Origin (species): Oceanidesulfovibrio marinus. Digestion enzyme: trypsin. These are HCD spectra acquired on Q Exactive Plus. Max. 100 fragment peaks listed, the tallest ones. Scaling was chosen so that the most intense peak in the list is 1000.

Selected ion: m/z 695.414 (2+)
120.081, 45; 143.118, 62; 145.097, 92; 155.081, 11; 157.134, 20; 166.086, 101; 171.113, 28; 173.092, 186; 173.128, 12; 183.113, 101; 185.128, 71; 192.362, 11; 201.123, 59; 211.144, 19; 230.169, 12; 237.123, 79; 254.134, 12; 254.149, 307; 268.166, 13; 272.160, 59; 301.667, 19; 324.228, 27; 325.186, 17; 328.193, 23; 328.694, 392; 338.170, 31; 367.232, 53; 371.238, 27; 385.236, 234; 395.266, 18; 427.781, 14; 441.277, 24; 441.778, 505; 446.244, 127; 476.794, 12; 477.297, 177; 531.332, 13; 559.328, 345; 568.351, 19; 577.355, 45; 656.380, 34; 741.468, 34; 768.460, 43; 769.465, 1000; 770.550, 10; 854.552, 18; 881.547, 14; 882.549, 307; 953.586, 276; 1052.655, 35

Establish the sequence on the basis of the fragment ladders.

Charge 2+ and m/z 695.414 put the neutral mass of the precursor at 1388.813 Da.

We read the y series from the C-terminus, starting from water plus a proton (19.018):
y1 166.086: +147.068 = F
y2 237.123: +71.037 = A
y3 338.170: +101.047 = T
Remaining mass between the last y ion and MH+: 1051.65 = a stretch of undetermined residues

b series | from N-terminus | start H+ (1.007):
b2 446.244: +445.237 = possibly D + T, or E + S, after taking off the terminal +229.16
b3 559.328: +113.084 = L/I
b4 656.380: +97.052 = P
b5 769.465: +113.085 = L/I
b6 882.549: +113.084 = L/I
b7 953.586: +71.037 = A
b8 1052.655: +99.069 = V
From: last b ion; to: whole peptide (MH+ - H2O); difference: 319.16 = possibly R + Y

What the steps support is {445.237}LPLLAVTAF; they leave the rest open. Any L could be I.

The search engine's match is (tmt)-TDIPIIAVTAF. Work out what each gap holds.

The gap of 445.237 is (tmt)-TD, calculated 445.238.
Whole peptide: calculated 1388.812 Da, measured 1388.813.

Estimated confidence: very high
Marked peaks: [(769.47, "b5"), (559.33, "b3"), (254.15, "internal AVT-H2O"), (882.55, "b6"), (953.59, "b7"), (173.09, "internal TA"), (446.24, "b2"), (183.11, "internal VT-H2O"), (166.09, "y1"), (145.10, "internal TA-CO"), (237.12, "y2"), (185.13, "internal IA"), (143.12, "internal AV-CO"), (201.12, "internal VT"), (272.16, "internal AVT"), (120.08, "Imm-F"), (1052.66, "b8"), (656.38, "b4"), (741.47, "a5"), (338.17, "y3"), (171.11, "internal AV"), (324.23, "internal IPI"), (157.13, "internal IA-CO"), (211.14, "internal IP"), (854.55, "a6"), (395.27, "internal PIIA"), (531.33, "a3"), (230.17, "cleaved tag"), (173.13, "internal VT-CO"), (155.08, "internal TA-H2O")]